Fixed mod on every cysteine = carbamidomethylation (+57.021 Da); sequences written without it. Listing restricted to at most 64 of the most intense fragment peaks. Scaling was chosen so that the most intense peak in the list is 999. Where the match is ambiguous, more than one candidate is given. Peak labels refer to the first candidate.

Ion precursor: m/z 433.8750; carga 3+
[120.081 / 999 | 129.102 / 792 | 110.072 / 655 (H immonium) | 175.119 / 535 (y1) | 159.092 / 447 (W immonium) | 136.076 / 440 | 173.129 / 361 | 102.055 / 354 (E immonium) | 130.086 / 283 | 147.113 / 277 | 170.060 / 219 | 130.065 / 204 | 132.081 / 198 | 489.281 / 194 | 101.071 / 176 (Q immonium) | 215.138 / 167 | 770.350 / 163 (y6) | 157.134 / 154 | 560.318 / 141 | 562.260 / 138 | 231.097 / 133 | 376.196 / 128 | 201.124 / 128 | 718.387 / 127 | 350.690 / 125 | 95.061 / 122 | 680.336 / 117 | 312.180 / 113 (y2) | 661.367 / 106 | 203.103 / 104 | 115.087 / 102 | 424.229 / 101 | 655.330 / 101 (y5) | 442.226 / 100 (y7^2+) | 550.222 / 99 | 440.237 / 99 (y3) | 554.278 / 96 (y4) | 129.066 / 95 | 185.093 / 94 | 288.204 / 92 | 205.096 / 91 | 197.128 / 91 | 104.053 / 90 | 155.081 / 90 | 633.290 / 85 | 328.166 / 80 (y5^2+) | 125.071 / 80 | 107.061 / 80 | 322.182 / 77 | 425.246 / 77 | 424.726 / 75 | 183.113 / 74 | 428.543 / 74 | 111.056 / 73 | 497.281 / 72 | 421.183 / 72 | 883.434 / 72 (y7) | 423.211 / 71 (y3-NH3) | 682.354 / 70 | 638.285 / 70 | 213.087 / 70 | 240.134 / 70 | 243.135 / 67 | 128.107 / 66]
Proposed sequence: WTELDTNQHR (0.99)
Mods: none; Theoretical neutral mass: 1298.6004 Da; Error: +2.2 ppm; Matched intensity: 28%; Backbone bonds with an ion: 7 of 9; Observed mass: 1298.603 Da; Order taken from the database: W1-E3

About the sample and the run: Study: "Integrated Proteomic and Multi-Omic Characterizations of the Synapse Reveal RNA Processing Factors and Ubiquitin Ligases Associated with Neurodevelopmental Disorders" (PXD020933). The study covers Homo sapiens and Mus musculus. Recorded for this sample: strain: hiPSC-derived induced neurons; material: induced neurons; time: 3 weeks; extract: postsynaptic density fraction. Proteins were subjected to digestion with trypsin. Setup: Q Exactive, HCD.